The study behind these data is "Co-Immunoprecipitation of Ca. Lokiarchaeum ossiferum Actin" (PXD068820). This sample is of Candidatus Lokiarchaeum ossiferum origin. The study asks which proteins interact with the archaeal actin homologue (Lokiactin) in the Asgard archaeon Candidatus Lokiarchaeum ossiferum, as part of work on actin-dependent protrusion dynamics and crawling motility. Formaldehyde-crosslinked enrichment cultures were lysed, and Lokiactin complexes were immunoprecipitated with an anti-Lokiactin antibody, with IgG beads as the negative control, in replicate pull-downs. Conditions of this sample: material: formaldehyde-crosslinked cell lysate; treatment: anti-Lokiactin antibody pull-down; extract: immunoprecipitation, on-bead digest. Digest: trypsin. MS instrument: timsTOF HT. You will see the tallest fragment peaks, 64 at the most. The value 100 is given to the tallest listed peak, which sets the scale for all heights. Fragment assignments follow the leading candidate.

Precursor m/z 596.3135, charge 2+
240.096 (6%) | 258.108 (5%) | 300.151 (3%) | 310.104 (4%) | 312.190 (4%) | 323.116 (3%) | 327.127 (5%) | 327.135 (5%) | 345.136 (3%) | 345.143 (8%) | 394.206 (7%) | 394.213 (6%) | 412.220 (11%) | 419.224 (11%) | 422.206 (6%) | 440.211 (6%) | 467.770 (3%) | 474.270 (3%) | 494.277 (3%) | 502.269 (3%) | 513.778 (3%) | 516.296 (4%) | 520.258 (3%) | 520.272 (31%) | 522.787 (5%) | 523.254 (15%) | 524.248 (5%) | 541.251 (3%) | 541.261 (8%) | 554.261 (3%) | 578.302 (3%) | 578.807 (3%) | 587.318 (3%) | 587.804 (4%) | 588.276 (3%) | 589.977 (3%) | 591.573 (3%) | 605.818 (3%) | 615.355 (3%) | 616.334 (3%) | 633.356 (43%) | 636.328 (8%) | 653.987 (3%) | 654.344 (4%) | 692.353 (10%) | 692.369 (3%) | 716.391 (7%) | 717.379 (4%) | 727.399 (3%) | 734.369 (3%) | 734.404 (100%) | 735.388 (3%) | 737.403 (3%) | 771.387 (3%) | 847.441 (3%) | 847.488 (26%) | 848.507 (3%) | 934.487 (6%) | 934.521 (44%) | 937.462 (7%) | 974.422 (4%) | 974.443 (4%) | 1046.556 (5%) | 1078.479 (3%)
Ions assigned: 240.096 -> b2-H2O; 258.108 -> b2; 327.127 -> b3-H2O; 345.143 -> b3; 419.224 -> y4; 440.211 -> b4-H2O; 520.272 -> y5; 522.787 -> y10-H2O²⁺; 541.261 -> b5-H2O; 587.804 -> parent-NH3²⁺; 616.334 -> y6-NH3; 633.356 -> y6; 654.344 -> b6-H2O; 716.391 -> y7-H2O; 717.379 -> y7-NH3; 734.404 -> y7; 847.488 -> y8; 934.521 -> y9
Assignment: EQSITITGQSK (0.99)
Elemental formula: C49H86N14O20; Precursor mass error: -1.5 ppm; Explained intensity: 62%; Bond coverage: 6 of 10; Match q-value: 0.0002; Precursor neutral mass: 1190.612 Da; Stretches of unproven order: E1-Q2, G8-K11